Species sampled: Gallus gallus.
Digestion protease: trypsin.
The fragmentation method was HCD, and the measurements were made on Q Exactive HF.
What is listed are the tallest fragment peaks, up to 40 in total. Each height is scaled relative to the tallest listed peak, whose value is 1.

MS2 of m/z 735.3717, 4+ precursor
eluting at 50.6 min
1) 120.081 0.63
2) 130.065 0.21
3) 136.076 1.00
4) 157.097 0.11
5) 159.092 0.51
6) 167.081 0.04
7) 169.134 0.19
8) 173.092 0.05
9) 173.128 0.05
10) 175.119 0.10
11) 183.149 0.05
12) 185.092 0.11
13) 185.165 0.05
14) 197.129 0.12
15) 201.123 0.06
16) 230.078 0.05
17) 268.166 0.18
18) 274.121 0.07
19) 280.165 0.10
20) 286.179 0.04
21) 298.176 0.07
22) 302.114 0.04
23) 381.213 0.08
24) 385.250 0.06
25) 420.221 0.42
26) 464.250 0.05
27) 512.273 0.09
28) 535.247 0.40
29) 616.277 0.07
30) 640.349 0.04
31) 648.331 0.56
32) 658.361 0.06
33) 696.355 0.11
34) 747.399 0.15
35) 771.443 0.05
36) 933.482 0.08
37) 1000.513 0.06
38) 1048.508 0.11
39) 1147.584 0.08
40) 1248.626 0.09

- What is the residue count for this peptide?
  Its length is 26 residues.

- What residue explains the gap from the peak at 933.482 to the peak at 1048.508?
  Measured gap 115.026 versus residue mass 115.027: a match to aspartate (D).

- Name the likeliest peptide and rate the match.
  {"ATLVC[Carbamidomethyl]LINDFYPSPVTVDWVIDGSTR": "99%"}

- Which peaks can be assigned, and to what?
  y1 = 175.119 | y4 = 420.221 | y5 = 535.247 | y6 = 648.331 | y7 = 747.399 | y8 = 933.482 | y9 = 1048.508 | y11 = 1248.626 | b2 = 173.092 | b3 = 286.179 | b4 = 385.250 | b6 = 658.361 | b7 = 771.443 | b9 = 1000.513 | b10 = 1147.584 | b3-H2O = 268.166 | b6-H2O = 640.349 | int. PS-CO = 157.097 | int. PS-H2O = 167.081 | int. PV-CO = 169.134 | int. VT-CO = 173.128 | int. PS = 185.092 | int. PV = 197.129 | int. VT = 201.123 | int. ND = 230.078 | int. C[Carbamidomethyl]L = 274.121 | int. PVT-H2O = 280.165 | int. PVT = 298.176 | int. DW = 302.114 | int. PSPV = 381.213 | int. PVTVD = 512.273 | Imm-F = 120.081 | Imm-Y = 136.076 | Imm-W = 159.092

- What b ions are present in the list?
  b2, b3, b4, b6, b7, b9 and b10.

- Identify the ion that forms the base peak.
  The ion Imm-Y accounts for m/z 136.076: the immonium ion of tyrosine.